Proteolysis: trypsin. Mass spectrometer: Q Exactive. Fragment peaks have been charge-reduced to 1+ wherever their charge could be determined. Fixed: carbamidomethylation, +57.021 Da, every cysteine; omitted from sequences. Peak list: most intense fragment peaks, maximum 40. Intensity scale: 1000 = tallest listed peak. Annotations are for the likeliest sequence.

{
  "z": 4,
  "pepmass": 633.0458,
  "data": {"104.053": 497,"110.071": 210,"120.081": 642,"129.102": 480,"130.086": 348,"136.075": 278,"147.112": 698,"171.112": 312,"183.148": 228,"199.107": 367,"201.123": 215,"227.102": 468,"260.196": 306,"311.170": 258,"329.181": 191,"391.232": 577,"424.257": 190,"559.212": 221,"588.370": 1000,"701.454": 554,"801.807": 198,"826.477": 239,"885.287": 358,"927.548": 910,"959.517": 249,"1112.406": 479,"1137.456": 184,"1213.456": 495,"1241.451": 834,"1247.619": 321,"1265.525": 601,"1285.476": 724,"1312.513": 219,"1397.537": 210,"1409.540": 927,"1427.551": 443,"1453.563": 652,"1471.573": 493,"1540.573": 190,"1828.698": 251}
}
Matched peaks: 147.11 = y1, 260.20 = y2, 588.37 = y6, 701.45 = y7, 927.55 = y9, 199.11 = b2, 1285.48 = b12, 1471.57 = b14, 1828.70 = b17, 129.10 = y1-H2O, 130.09 = y1-NH3, 1453.56 = b14-H2O, 171.11 = a2, 201.12 = int. TV, 227.10 = int. PE, 329.18 = int. GATV, 104.05 = Imm-M, 120.08 = Imm-F
Peptide: TPMGGFQGDLNEVSMPELGATVIK with a calcium ion in place of two protons (+37.947 Da); the site is not settled
How sure: 0.40